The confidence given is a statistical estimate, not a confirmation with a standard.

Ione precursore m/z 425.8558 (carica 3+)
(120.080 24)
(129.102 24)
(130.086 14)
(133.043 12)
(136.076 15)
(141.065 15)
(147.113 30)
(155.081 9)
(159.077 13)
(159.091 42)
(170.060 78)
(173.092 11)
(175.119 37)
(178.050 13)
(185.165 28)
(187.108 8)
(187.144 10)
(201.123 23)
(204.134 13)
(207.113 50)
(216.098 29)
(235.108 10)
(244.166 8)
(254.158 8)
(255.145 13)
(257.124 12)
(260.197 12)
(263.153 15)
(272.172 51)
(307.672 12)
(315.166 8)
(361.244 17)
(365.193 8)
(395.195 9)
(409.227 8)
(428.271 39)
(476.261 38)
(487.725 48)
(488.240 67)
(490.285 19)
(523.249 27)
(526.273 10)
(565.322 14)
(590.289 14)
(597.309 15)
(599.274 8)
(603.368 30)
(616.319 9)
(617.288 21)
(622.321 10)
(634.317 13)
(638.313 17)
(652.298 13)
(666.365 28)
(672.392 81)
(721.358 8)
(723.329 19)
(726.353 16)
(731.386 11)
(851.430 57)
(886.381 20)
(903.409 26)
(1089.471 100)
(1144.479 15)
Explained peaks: 175.12: y1 | 272.17: y2 | 428.27: y3 | 307.67: y5(2+) | 903.41: y7 | 487.73: y8(2+) | 1089.47: y9 | 255.15: y2-NH3 | 526.27: y4-NH3 | 597.31: y5-NH3 | 726.35: y6-NH3 | 886.38: y7-NH3 | 133.04: imm C(cam) | 159.09: imm W
Ranking:
* WDAC[Carbamidomethyl]EADRPR, 99%
Chemical formula: C52H78N18O18S | Calculated mass: 1274.5462 Da | Error: -0.5 ppm | Matched intensity: 30% | Protein match: Amine oxidase domain-containing protein (g.28406, A0A1B6GBZ3) | Observed mass: 1274.546 Da | Order not fixed by the main ion series: C4-E5, A6-D7

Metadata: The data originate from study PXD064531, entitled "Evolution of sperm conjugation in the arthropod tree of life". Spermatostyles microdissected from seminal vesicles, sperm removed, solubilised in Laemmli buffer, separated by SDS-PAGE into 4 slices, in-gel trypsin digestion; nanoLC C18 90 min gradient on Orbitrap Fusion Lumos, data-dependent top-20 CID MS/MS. enzyme=trypsin. Note that the instrument was Orbitrap Fusion Lumos.